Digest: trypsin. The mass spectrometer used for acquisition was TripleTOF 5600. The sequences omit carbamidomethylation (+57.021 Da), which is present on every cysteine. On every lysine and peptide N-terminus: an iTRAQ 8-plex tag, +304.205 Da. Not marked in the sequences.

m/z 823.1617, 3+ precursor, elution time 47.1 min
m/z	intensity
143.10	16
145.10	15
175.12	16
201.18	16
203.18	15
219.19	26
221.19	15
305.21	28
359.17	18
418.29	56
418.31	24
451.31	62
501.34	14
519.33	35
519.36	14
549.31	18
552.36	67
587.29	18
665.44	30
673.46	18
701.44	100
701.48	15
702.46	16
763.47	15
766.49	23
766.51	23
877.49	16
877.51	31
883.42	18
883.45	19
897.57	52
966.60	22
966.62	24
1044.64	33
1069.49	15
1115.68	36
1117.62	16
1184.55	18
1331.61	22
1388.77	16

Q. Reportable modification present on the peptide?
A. No reportable modification.

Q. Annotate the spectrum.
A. y1 +K 451.31, y2 +T 552.36, y3 +I 665.44, y4 +T 766.49, y6 +SL 966.62, b1 +I 418.29, b4 +SPV 701.44, b6 +PV 897.57, b7 +F 1044.64, b8 +A 1115.68, b11 +GDT 1388.77

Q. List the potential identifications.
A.
#1 ISPVPVFAGDTISLTITK (very high, 99%)

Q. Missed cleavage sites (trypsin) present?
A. None present.